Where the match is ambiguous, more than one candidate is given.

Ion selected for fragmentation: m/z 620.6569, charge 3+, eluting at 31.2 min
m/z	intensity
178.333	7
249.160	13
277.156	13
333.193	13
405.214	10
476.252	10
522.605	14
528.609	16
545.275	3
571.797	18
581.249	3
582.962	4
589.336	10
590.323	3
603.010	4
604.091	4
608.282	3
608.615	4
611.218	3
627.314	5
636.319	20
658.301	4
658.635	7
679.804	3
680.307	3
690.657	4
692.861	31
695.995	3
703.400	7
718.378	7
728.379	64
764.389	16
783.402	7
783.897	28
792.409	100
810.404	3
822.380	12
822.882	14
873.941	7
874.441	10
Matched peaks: y2 = 333.193 | y4 = 545.275 | y10++ = 571.797 | y11++ = 636.319 | y12++ = 692.861 | y13++ = 728.379 | y14++ = 792.409 | y14+++ = 528.609 | y15++ = 873.941 | y15+++ = 582.962 | b2 = 277.156 | b3 = 405.214 | b4 = 476.252 | b5 = 589.336 | b6 = 718.378 | b14++ = 764.389 | y11-H2O++ = 627.314 | y14-H2O++ = 783.402 | y14-NH3++ = 783.897 | a2 = 249.160 | y15++ iso1 = 874.441
Call: LYQALEPLGDSKPDWK (0.99)
PTMs: none
Molecular formula: C86H130N20O26
Precursor error: +1.3 ppm
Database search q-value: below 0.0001
Protein match: Putative formate dehydrogenase SAV2309 (SAV2309, Q931G2)
Protein positions: 715-730
Protein's organism: Staphylococcus aureus
Precursor neutral mass: 1858.949 Da
Order not shown by the fragments: P7-K12, P13-D14, W15-K16

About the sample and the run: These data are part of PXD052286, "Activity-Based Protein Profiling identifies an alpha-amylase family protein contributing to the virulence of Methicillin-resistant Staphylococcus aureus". The sample was sourced from Staphylococcus aureus. Recorded for this sample: strain: USA300 JE2; material: cells; medium: tryptic soy agar with 100 mM MgCl2; time: 24 h growth; extract: streptavidin enrichment of probe-labelled proteins. The protease used was trypsin. Acquired on LTQ Orbitrap with CID.